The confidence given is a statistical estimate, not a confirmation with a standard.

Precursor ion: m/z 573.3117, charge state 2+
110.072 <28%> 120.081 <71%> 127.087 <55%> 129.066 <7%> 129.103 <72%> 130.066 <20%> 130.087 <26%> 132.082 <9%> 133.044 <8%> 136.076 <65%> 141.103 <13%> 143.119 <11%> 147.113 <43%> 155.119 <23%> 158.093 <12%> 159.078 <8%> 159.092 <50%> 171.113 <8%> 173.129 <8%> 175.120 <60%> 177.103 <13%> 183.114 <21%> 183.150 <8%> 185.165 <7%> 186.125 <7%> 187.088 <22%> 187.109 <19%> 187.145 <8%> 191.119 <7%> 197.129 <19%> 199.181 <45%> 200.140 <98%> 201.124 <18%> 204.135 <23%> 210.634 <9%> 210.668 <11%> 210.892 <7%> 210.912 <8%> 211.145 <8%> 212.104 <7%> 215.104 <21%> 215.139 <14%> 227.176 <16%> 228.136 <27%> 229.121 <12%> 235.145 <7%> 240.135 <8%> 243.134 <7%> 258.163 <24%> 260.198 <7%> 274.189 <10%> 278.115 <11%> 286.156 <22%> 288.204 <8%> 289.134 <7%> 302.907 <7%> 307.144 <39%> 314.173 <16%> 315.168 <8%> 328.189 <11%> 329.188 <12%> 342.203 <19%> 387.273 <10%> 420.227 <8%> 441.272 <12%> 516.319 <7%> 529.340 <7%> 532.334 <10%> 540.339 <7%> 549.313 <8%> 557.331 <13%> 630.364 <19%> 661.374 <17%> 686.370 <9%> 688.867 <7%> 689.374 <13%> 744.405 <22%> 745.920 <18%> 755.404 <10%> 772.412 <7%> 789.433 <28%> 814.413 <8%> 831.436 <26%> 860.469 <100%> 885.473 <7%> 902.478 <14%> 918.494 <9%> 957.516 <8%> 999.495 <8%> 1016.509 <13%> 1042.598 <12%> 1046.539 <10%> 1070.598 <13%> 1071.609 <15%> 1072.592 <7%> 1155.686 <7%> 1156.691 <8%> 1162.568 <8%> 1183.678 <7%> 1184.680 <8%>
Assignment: VWAQEMLLR - 99%
Modified residues: none
Error: +2.2 ppm
Explained intensity: 19%
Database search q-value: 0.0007
Protein match: Epidermal growth factor receptor kinase substrate 8-like protein 1 (EPS8L1, Q8TE68)
Position in protein: 71-79
Species: Homo sapiens
Order not shown by the fragments: V1-W2, M6-L7
Fragment annotation: 158.093 y1-NH3; 159.092 immonium W; 175.120 y1; 258.163 a2; 286.156 b2; 288.204 y2; 532.334 y4; 661.374 y5; 772.412 y6-NH3; 789.433 y6; 860.469 y7

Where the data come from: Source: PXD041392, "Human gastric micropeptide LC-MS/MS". Biological source: Homo sapiens. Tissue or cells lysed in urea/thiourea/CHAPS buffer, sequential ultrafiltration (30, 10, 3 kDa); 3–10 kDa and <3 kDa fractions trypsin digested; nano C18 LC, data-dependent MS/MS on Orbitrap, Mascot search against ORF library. Cleavage enzyme: trypsin. Instrument = Orbitrap Fusion Lumos; fragmentation = HCD.